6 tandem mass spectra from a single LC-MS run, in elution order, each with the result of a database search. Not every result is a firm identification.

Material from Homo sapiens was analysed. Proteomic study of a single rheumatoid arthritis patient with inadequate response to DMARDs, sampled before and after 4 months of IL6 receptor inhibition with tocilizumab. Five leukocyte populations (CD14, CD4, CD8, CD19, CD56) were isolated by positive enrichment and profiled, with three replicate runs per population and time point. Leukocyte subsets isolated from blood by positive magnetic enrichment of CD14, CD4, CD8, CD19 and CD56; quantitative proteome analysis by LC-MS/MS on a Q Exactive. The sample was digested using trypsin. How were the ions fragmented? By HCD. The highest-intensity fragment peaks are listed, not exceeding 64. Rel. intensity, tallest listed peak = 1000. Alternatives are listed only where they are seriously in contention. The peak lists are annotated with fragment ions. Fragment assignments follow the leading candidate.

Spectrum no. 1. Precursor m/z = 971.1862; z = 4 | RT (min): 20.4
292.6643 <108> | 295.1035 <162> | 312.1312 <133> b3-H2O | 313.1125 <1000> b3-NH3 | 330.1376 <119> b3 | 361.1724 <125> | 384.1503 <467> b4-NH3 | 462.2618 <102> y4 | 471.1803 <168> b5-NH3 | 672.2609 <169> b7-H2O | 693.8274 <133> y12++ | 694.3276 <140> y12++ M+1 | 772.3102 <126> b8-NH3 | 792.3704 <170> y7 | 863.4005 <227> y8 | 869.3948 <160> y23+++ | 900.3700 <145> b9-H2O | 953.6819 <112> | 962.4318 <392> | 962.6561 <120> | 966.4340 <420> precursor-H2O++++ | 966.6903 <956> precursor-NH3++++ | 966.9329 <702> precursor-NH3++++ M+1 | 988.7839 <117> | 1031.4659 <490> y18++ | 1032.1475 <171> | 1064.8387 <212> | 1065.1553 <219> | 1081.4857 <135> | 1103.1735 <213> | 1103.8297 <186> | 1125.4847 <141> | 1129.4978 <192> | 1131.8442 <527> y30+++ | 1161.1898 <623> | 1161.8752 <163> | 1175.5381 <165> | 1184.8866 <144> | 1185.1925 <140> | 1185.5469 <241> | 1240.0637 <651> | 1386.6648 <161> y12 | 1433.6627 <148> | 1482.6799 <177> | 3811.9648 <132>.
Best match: QSNASSDVEVEEKETSVSKEDTDHEEKASNEDVTK picked at isotope +1 - 0.55 or QSNASSDVEVEEKETSVSKEDTDHEEKASN(deam)EDVTK - 0.05 or another sequence or form - 0.40
The 1 Da shift has two readings: isotope or deamidation.

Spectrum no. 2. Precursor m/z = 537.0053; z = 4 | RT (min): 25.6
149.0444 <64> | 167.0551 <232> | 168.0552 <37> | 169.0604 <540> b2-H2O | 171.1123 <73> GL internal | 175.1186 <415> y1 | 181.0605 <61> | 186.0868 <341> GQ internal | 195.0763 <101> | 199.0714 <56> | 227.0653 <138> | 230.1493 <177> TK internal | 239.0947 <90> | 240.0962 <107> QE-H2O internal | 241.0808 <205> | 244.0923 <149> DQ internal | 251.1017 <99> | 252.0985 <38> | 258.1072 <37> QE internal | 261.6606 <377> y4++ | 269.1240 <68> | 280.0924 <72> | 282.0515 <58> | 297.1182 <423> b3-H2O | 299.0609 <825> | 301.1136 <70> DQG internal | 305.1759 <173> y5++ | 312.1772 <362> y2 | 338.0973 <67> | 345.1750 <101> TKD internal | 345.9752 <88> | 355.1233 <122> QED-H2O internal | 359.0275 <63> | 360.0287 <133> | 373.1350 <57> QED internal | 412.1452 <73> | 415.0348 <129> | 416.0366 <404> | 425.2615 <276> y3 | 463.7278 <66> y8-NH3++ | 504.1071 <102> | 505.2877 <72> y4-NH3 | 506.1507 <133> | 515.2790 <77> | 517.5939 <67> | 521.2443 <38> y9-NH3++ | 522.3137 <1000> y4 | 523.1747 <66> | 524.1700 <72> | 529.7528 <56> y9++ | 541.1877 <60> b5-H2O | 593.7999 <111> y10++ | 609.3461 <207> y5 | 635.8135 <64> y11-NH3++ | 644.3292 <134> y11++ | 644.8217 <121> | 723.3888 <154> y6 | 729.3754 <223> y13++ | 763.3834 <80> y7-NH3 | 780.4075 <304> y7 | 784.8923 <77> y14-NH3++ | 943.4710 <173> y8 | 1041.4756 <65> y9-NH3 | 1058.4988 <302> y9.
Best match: EGQEDQGLTKDYGNSPLHR picked at isotope +1 - 0.90

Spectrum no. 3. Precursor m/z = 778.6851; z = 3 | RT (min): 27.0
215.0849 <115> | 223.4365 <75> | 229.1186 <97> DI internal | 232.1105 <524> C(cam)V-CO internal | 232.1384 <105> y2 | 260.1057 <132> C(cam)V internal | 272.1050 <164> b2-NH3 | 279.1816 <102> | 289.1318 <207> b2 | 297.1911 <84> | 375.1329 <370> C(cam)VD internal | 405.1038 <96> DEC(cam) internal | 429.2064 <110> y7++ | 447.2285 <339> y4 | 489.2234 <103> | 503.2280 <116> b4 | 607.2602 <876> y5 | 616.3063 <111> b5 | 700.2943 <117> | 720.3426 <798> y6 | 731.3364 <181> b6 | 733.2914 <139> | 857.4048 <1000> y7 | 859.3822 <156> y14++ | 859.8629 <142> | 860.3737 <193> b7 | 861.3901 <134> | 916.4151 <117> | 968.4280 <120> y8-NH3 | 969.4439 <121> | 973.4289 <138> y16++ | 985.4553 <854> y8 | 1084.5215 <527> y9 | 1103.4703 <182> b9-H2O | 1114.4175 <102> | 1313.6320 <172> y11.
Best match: KC(cam)VDIDEC(cam)TQVQHLC(cam)SQGR picked at isotope +1 - 0.90

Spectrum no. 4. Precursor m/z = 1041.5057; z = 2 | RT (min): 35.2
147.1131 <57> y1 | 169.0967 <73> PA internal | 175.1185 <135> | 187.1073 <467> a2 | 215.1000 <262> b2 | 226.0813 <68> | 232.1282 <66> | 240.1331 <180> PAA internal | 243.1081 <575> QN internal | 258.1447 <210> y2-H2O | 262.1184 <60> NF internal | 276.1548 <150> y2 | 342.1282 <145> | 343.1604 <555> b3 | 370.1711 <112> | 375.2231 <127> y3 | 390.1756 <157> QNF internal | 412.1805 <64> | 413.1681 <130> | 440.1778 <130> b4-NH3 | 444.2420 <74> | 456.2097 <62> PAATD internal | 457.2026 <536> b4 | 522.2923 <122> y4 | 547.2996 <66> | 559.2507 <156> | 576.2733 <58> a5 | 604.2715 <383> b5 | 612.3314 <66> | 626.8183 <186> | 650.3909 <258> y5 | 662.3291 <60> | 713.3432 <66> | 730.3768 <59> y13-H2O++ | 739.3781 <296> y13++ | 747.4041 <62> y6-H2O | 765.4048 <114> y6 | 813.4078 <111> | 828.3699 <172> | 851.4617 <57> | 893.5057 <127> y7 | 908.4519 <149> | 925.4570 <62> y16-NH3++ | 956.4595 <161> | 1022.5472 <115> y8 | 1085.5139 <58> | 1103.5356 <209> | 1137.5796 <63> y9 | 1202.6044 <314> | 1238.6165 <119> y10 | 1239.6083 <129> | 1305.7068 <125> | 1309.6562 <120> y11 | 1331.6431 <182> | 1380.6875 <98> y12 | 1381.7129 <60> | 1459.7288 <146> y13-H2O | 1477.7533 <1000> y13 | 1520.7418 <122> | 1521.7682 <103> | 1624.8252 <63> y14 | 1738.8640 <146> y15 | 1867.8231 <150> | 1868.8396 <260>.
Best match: DVQNFPAATDEKDKFVEK picked at isotope +1 - 0.90

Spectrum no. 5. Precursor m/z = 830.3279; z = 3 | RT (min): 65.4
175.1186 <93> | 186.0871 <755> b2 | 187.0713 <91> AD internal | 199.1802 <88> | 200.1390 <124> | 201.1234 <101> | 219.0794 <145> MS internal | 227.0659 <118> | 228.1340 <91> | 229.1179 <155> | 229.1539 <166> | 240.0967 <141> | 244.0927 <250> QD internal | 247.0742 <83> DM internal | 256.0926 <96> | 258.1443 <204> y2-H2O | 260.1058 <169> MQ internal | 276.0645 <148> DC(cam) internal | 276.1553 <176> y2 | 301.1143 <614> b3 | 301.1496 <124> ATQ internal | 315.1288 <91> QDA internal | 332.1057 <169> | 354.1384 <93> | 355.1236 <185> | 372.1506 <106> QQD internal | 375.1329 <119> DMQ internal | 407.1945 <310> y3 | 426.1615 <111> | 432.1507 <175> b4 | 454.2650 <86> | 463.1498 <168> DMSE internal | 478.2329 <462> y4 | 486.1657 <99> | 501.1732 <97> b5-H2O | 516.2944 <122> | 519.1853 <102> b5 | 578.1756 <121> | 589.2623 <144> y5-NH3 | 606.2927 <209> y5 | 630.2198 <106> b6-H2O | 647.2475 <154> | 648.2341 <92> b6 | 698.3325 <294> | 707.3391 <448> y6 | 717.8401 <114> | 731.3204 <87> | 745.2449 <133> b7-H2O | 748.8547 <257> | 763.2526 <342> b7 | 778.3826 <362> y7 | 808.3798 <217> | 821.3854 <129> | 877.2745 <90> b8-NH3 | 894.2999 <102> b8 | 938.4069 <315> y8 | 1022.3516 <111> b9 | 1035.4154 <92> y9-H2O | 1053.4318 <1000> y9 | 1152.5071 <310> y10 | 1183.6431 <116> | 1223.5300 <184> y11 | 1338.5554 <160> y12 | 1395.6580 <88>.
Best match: NADMSEDMQQDAVDC(cam)ATQAMEK picked at isotope +1 - 0.90

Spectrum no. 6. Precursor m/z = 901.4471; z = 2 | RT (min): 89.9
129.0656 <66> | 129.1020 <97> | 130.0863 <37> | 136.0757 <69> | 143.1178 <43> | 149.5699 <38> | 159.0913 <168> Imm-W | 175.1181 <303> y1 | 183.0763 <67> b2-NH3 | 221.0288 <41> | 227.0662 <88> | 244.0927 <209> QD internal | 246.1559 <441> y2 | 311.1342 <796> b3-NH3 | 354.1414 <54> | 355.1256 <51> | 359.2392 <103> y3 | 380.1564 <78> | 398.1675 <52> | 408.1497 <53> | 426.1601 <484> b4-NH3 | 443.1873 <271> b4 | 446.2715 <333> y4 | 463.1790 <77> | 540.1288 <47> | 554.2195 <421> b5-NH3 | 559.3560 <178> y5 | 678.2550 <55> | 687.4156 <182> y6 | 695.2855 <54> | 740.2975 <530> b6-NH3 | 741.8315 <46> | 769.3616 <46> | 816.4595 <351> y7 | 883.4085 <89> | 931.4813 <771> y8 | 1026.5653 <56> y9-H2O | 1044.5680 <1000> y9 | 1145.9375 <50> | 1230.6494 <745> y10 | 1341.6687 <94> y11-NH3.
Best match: QAQDQWLDEQLSIAR picked at isotope +1 - 0.90